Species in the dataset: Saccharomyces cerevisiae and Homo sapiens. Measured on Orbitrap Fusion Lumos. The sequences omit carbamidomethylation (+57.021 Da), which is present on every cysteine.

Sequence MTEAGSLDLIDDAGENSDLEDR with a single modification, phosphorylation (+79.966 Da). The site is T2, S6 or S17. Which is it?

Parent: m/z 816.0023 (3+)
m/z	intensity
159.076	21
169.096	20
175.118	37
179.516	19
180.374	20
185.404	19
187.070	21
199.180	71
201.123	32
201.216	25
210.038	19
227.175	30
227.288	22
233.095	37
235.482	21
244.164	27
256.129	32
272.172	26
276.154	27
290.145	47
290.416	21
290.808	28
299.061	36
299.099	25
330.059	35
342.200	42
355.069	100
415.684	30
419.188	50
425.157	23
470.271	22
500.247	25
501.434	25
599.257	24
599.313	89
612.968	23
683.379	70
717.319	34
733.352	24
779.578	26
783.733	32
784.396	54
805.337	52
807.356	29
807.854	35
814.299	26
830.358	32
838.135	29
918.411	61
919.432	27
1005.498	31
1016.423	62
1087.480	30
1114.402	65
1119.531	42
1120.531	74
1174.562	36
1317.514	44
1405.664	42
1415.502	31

Ion(s) b(8) at 805.337, y(9) at 1114.402 and y(12) at 1415.502: match for S17, no match for S6. Evidence: b(2) at 233.095, b(8) at 805.337 and y(9) at 1114.402. Fits S17. Does not fit T2. S17 carries the modification: MTEAGSLDLIDDAGENS[+79.9663]DLEDR.

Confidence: confident
Fragment ions: 1114.402 = y(9), 1016.423 = y(9)-H3PO4, 805.337 = b(8), 419.188 = y(3), 290.145 = y(2), 1317.514 = y(12)-H3PO4, 342.200 = internal-LDL, 175.118 = y(1), 233.095 = b(2), 830.358 = y(7)-H3PO4, 1415.502 = y(12), 415.684 = y(7)-H3PO4++, 814.299 = y(6)